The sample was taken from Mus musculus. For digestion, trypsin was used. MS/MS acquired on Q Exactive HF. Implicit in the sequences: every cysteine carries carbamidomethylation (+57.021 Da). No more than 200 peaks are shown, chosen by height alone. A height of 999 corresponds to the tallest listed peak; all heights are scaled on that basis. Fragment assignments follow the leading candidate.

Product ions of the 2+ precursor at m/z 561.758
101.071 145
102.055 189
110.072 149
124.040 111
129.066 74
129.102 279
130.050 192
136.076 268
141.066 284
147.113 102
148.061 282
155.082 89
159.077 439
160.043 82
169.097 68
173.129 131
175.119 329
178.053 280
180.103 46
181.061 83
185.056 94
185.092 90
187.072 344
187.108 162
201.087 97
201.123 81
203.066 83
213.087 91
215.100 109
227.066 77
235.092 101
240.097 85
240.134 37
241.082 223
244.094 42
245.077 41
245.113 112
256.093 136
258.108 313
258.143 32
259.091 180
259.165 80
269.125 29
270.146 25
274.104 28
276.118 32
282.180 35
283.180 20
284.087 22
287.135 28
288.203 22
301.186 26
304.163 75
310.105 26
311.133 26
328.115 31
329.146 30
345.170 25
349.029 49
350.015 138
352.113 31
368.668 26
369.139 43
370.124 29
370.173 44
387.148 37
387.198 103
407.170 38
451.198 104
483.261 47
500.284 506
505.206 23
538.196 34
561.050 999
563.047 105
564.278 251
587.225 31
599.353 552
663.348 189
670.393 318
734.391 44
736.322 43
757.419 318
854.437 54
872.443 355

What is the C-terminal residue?
R, that is, arginine.

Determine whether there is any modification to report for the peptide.
Yes, it has oxidation on M8.

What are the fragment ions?
- 599.353: y5-64
- 500.284: y4-64
- 159.077: a2
- 187.072: b2
- 175.119: y1
- 670.393: y6-64
- 757.419: y7-64
- 564.278: y4
- 663.348: y5
- 102.055: imm E
- 451.198: y3
- 387.198: y3-64
- 304.163: y2
- 734.391: y6
- 274.104: a3
- 287.135: y2-17
- 284.087: b3-18

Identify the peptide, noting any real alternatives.
GEDSAVLM(+15.99)ER
Chance of being right: 0.98

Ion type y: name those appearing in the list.
y1, y2, y3, y4, y5 and y6.

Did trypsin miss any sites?
No missed sites.